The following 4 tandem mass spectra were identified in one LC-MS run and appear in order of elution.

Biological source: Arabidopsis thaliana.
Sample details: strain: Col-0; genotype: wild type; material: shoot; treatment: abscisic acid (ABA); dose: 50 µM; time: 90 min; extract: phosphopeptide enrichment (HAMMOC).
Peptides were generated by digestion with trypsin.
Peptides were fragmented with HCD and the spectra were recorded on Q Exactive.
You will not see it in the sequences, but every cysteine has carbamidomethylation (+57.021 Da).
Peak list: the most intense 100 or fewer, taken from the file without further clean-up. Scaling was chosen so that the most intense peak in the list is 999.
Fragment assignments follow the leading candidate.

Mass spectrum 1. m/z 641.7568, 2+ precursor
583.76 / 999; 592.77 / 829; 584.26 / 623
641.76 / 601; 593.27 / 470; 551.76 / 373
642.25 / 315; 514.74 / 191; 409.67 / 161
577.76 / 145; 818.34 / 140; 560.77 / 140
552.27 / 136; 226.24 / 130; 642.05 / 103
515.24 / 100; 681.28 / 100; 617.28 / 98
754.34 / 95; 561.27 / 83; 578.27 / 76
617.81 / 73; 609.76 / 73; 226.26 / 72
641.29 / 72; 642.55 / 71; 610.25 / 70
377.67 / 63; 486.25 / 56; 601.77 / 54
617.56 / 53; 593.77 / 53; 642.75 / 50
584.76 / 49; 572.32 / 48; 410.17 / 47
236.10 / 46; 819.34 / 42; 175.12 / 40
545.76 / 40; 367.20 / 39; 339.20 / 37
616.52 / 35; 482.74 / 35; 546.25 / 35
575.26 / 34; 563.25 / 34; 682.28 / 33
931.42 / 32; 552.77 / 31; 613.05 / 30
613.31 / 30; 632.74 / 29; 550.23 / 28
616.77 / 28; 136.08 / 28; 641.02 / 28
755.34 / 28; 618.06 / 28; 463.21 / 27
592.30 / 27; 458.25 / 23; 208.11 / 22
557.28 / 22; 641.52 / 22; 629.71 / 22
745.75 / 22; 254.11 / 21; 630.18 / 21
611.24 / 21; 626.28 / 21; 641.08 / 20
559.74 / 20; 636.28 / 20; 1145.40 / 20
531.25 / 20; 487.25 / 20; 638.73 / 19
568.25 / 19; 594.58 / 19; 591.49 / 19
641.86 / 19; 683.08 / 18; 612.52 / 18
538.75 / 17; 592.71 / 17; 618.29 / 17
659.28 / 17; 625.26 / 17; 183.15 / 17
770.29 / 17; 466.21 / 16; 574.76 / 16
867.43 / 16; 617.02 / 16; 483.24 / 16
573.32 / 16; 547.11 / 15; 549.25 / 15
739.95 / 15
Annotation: y1 +R at 175.12, y3 +QC at 463.21, y5 +AM[+15.9949] at 681.28, y6 +H at 818.34, y6²⁺ at 409.67, y7 +I at 931.42, y7²⁺ at 466.21, y8²⁺ +P at 514.74, y4-CH4SO at 546.25, y5-CH4SO at 617.28, y6-CH4SO at 754.34, y6-CH4SO²⁺ at 377.67, y7-CH4SO at 867.43, y8-CH4SO²⁺ at 482.74, y9-H3PO4²⁺ at 549.25, b3-H3PO4 at 254.11, b4-H3PO4 at 367.20, precursor-H3PO4²⁺ at 592.77, precursor-CH4SO²⁺ at 609.76, precursor²⁺ at 641.76, y6²⁺ M+1 at 410.17, y8-CH4SO²⁺ M+1 at 483.24, y8²⁺ M+1 at 515.24, precursor-H3PO4²⁺ M+1 at 593.27, precursor-H3PO4²⁺ M+2 at 593.77, y5 M+1 at 682.28, y6-CH4SO M+1 at 755.34, y6 M+1 at 819.34
Peptide candidates:
1) SS[+79.9663]PIHAM[+15.9949]QCR	85%
2) S[+79.9663]SPIHAM[+15.9949]QCR	15%
These differ only in where the modification sits.

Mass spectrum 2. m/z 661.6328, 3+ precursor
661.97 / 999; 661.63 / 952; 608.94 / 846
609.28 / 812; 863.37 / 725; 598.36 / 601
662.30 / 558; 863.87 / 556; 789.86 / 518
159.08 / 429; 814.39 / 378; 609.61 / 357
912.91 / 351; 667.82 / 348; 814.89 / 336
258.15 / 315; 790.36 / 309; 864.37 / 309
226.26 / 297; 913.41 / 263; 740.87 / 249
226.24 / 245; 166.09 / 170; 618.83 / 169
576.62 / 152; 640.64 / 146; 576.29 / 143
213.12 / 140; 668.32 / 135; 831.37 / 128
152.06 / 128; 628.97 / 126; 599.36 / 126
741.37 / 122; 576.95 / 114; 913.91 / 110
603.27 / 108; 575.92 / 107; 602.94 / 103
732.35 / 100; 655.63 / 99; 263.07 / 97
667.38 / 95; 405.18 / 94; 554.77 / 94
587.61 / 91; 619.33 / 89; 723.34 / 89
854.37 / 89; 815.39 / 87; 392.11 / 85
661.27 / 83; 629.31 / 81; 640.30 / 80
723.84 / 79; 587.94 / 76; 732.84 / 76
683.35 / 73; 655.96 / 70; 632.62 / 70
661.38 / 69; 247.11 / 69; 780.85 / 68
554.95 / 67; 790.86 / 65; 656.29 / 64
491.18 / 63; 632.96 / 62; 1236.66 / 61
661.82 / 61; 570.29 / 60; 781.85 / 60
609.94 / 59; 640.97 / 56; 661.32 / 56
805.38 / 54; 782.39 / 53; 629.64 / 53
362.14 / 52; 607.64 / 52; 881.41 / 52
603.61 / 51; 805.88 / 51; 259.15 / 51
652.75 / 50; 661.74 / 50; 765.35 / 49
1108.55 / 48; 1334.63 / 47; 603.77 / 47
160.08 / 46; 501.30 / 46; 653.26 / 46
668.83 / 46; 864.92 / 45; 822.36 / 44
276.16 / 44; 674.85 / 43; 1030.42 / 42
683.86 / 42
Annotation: y2 +EK at 276.16, y4 +PK at 501.30, y5 +P at 598.36, y6 +S[+79.9663] at 765.35, y9²⁺ +TNK at 554.77, y11 +PE at 1334.63, y11²⁺ at 667.82, y12²⁺ +E at 732.35, y13²⁺ +D at 789.86, y14²⁺ +M[+15.9949] at 863.37, y14³⁺ at 575.92, y15²⁺ +V at 912.91, y15³⁺ at 608.94, y16³⁺ +A at 632.62, b2 +SA at 159.08, b3 +V at 258.15, b4 +M[+15.9949] at 405.18, b15²⁺ at 854.37, y6-H3PO4 at 667.38, y11-H3PO4 at 1236.66, y11-H3PO4²⁺ at 618.83, y12-H3PO4²⁺ at 683.35, y12-H2O²⁺ at 723.34, y13-H3PO4²⁺ at 740.87, y13-H2O²⁺ at 780.85, y14-H3PO4²⁺ at 814.39, y14-CH4SO²⁺ at 831.37, b15-H3PO4²⁺ at 805.38, precursor-H3PO4³⁺ at 628.97, precursor-CH4SO³⁺ at 640.30, precursor-H2O³⁺ at 655.63, precursor³⁺ at 661.63, VM[+15.9949] internal at 247.11, M[+15.9949]D internal at 263.07, VM[+15.9949]D internal at 362.14, M[+15.9949]DE internal at 392.11, VM[+15.9949]DE internal at 491.18, PETNK internal at 570.29, b2 M+1 at 160.08, b3 M+1 at 259.15, y5 M+1 at 599.36, y15³⁺ M+1 at 609.28, y15³⁺ M+2 at 609.61, y15³⁺ M+3 at 609.94, y11-H3PO4²⁺ M+1 at 619.33, precursor-H3PO4³⁺ M+1 at 629.31, precursor-H3PO4³⁺ M+2 at 629.64, y16³⁺ M+1 at 632.96, precursor-CH4SO³⁺ M+1 at 640.64, precursor-CH4SO³⁺ M+2 at 640.97, precursor-H2O³⁺ M+1 at 655.96, precursor-H2O³⁺ M+2 at 656.29, precursor³⁺ M+1 at 661.97, precursor³⁺ M+2 at 662.30, y11²⁺ M+1 at 668.32, y11²⁺ M+2 at 668.83, y12-H3PO4²⁺ M+1 at 683.86, y12-H2O²⁺ M+1 at 723.84, y12²⁺ M+1 at 732.84, y13-H3PO4²⁺ M+1 at 741.37, y13²⁺ M+1 at 790.36, y13²⁺ M+2 at 790.86, b15-H3PO4²⁺ M+1 at 805.88, y14-H3PO4²⁺ M+1 at 814.89, y14-H3PO4²⁺ M+2 at 815.39, y14²⁺ M+1 at 863.87, y14²⁺ M+2 at 864.37, y15²⁺ M+1 at 913.41, y15²⁺ M+2 at 913.91
Peptide candidates:
1) SAVM[+15.9949]DEPETNKS[+79.9663]PPKEK	99%

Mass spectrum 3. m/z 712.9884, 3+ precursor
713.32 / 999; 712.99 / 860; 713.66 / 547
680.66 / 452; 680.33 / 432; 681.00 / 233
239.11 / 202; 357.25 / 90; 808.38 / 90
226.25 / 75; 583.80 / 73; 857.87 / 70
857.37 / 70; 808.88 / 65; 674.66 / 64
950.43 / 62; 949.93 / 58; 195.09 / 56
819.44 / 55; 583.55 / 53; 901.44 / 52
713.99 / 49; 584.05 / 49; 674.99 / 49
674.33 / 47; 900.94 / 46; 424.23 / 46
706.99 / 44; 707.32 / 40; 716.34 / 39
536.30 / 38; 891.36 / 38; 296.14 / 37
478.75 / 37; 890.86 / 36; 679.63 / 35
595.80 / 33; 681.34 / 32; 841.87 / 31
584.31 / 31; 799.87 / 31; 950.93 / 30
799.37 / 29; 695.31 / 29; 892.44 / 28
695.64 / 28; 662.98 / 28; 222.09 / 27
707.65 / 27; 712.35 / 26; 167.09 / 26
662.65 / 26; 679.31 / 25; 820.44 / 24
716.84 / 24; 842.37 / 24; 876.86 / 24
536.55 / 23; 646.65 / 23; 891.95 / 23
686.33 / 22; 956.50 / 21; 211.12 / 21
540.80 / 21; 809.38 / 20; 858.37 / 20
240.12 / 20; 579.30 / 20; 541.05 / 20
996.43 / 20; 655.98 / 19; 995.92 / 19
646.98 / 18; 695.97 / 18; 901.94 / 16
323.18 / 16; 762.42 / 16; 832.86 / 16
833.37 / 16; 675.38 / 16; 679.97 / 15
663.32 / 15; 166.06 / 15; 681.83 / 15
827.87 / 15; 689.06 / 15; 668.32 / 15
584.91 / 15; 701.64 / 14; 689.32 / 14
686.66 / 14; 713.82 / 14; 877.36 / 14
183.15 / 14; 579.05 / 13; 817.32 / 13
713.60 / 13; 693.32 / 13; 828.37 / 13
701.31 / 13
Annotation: y3 +PLK at 357.25, y7 at 675.38, y8 +S at 762.42, y9 +G at 819.44, y10 +H at 956.50, y10²⁺ at 478.75, y12²⁺ +FS at 595.80, y14²⁺ +GD at 681.83, y17²⁺ +PSS[+79.9663] at 857.37, y19²⁺ +GK at 949.93, y20³⁺ +H at 679.31, b2 +TH at 239.11, b3 +G at 296.14, b4 +K at 424.23, b17²⁺ at 817.32, b18²⁺ +F at 890.86, b20²⁺ +PL at 995.92, y15-H3PO4²⁺ at 716.34, y17-H3PO4²⁺ at 808.38, y19-H3PO4²⁺ at 900.94, b18-H3PO4²⁺ at 841.87, a2 at 211.12, precursor-H3PO4³⁺ at 680.33, precursor-H2O³⁺ at 706.99, precursor³⁺ at 712.99, HG-CO internal at 167.09, HG internal at 195.09, HGK internal at 323.18, b2 M+1 at 240.12, precursor-H3PO4³⁺ M+1 at 680.66, precursor-H3PO4³⁺ M+2 at 681.00, precursor-H3PO4³⁺ M+3 at 681.34, precursor-H2O³⁺ M+1 at 707.32, precursor-H2O³⁺ M+2 at 707.65, precursor³⁺ M+1 at 713.32, precursor³⁺ M+2 at 713.66, precursor³⁺ M+3 at 713.99, y15-H3PO4²⁺ M+1 at 716.84, y17-H3PO4²⁺ M+1 at 808.88, y17-H3PO4²⁺ M+2 at 809.38, y9 M+1 at 820.44, b18-H3PO4²⁺ M+1 at 842.37, y17²⁺ M+1 at 857.87, y17²⁺ M+2 at 858.37, b18²⁺ M+1 at 891.36, y19-H3PO4²⁺ M+1 at 901.44, y19-H3PO4²⁺ M+2 at 901.94, y19²⁺ M+1 at 950.43, y19²⁺ M+2 at 950.93, b20²⁺ M+1 at 996.43
Peptide candidates:
1) THGKPSS[+79.9663]GDFSHGSGGGFPLK	85%
2) THGKPS[+79.9663]SGDFSHGSGGGFPLK	15%
These differ only in where the modification sits.

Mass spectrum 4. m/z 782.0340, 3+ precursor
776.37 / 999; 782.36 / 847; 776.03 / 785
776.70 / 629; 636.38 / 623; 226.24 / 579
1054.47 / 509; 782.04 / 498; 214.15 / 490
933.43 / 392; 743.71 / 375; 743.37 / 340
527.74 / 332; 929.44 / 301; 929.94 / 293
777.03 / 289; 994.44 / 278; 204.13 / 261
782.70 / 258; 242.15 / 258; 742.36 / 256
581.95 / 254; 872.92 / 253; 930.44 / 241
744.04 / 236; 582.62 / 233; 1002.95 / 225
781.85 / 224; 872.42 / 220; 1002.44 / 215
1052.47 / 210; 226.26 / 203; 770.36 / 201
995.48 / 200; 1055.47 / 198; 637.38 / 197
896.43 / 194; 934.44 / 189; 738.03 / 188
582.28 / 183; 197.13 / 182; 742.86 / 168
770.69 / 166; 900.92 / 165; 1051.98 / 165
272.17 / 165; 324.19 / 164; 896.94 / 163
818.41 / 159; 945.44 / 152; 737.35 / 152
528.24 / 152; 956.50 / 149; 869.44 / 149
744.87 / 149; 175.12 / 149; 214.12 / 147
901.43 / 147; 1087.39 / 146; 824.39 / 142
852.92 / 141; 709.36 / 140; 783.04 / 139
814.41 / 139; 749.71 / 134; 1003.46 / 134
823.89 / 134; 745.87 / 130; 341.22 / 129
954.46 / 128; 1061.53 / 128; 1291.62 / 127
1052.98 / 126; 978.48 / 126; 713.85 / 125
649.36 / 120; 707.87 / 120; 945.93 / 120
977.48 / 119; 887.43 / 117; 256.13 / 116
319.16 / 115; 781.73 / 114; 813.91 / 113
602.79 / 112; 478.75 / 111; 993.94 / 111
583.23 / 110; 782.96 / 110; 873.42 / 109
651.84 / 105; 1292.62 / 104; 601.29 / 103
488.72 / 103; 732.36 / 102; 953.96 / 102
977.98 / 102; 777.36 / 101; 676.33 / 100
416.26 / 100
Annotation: y2 +GK at 204.13, y3 +D at 319.16, y8 at 933.43, y9 +K at 1061.53, y11²⁺ +LQ at 651.84, y12²⁺ +D at 709.36, y13²⁺ +A at 744.87, y14²⁺ +F at 818.41, y17²⁺ +NSS[+79.9663] at 1002.44, y18²⁺ +V at 1051.98, b2 +QL at 242.15, b3 +V at 341.22, y8-CH4SO at 869.44, y15-H3PO4²⁺ at 852.92, y16-H3PO4²⁺ at 896.43, y17-NH3²⁺ at 993.94, b3-NH3 at 324.19, a2 at 214.15, precursor-H2O³⁺ at 776.03, precursor³⁺ at 782.04, precursor-H2O³⁺ M+1 at 776.37, precursor-H2O³⁺ M+2 at 776.70, precursor-H2O³⁺ M+3 at 777.03, precursor³⁺ M+1 at 782.36, precursor³⁺ M+2 at 782.70, y16-H3PO4²⁺ M+1 at 896.94, y8 M+1 at 934.44, y17²⁺ M+1 at 1002.95, y17²⁺ M+2 at 1003.46
Peptide candidates:
1) QLVNSS[+79.9663]FADLQKPQM[+15.9949]ELDGK	90%
2) QLVNS[+79.9663]SFADLQKPQM[+15.9949]ELDGK	10%
These differ only in where the modification sits.